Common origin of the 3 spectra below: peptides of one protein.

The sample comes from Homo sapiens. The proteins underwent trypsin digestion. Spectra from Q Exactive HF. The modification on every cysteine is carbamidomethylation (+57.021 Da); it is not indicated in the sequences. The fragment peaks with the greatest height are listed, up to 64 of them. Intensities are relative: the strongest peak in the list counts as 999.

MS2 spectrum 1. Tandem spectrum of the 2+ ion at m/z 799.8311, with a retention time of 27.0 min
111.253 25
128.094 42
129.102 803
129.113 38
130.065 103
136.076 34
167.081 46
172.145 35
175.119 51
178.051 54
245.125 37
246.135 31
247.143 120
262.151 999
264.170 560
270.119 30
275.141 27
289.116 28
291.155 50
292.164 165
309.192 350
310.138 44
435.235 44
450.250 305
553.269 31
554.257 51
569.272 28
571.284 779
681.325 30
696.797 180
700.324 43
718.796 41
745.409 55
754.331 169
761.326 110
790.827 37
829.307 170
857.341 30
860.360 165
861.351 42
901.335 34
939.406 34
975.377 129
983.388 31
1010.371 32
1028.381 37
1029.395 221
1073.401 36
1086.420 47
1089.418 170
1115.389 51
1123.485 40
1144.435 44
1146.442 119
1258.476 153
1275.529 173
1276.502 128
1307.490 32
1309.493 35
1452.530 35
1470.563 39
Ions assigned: 175.119 y1+; 262.151 y2+; 571.284 y5+; 700.324 y6+; 860.360 y7+; 975.377 y8+; 1089.418 y9+; 1307.490 y10+; 1470.563 y11+; 292.164 b2+; 1028.381 b7+; 245.125 y2-NH3+; 553.269 y5-H2O+; 554.257 y5-NH3+; 1452.530 y11-H2O+; 275.141 b2-NH3+; 1010.371 b7-H2O+; 264.170 a2+; 790.827 parent-H2O++; 310.138 internal PPD; 129.113 immonium R; 136.076 immonium Y
Peptide call: KYW[+31.9898]NDCEPPDSR
Confidence: 0.90

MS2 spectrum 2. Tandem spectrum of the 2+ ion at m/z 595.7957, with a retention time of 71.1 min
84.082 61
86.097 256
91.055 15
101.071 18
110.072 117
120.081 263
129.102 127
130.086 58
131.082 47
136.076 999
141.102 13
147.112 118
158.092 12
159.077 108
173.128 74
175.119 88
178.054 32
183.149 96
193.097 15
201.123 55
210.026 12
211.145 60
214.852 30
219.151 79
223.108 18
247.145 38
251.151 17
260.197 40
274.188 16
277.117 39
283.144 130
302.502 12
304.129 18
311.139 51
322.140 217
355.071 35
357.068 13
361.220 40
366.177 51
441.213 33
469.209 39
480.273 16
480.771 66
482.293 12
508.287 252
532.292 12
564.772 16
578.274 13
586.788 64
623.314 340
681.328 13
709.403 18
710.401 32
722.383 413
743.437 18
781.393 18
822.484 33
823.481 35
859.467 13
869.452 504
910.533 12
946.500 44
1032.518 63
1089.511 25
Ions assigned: 175.119 y1+; 274.188 y2+; 361.220 y3+; 508.287 y4+; 623.314 y5+; 722.383 y6+; 869.452 y7+; 1032.518 y8+; 159.077 b2+; 322.140 b3+; 469.209 b4+; 158.092 y1-NH3+; 304.129 b3-H2O+; 131.082 a2+; 441.213 a4+; 586.788 parent-H2O++; 219.151 internal FV-CO; 247.145 internal FV; 283.144 internal YF-CO; 311.139 internal YF; 120.081 immonium F; 136.076 immonium Y
Peptide call: TGYFVDFSVR
Confidence: 0.99

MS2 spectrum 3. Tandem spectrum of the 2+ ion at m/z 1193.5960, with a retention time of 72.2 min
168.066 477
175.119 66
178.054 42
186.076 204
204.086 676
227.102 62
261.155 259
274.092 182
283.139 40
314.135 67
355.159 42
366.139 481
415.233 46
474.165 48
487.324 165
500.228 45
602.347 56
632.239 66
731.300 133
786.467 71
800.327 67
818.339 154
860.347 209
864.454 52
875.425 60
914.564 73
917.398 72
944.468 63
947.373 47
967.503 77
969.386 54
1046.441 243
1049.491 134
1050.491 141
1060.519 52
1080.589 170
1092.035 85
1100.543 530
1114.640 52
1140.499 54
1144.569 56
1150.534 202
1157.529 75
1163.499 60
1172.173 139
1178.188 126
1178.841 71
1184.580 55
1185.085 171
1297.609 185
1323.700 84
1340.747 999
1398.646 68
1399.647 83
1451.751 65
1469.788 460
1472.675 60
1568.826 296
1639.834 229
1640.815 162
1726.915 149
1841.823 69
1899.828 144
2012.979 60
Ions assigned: 261.155 y2+; 487.324 y4+; 602.347 y5+; 786.467 y7+; 914.564 y8+; 1114.640 y10+; 1340.747 y12+; 1469.788 y13+; 1568.826 y14+; 1726.915 y16+; 1100.543 y20++; 500.228 b5+; 818.339 b8+; 917.398 b9+; 1046.441 b10+; 1899.828 b18+; 2012.979 b19+; 1323.700 y12-NH3+; 1451.751 y13-H2O+; 1092.035 y20-NH3++; 800.327 b8-H2O+; 1184.580 parent-H2O++; 1185.085 parent-NH3++; 227.102 internal EP; 314.135 internal PTD; 474.165 internal PTDC
Peptide call: VSPTDCSAVEPEAEKALDLINK
Confidence: 0.99

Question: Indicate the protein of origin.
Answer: Histidine-rich glycoprotein (HRG, P04196).

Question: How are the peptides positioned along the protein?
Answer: VSPTDCSAVEPEAEKALDLINK (19-40), KYWNDCEPPDSR (84-95), TGYFVDFSVR (192-201).

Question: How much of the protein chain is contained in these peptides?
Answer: Residues covered: 44; residues in the protein: 525; coverage: 8%.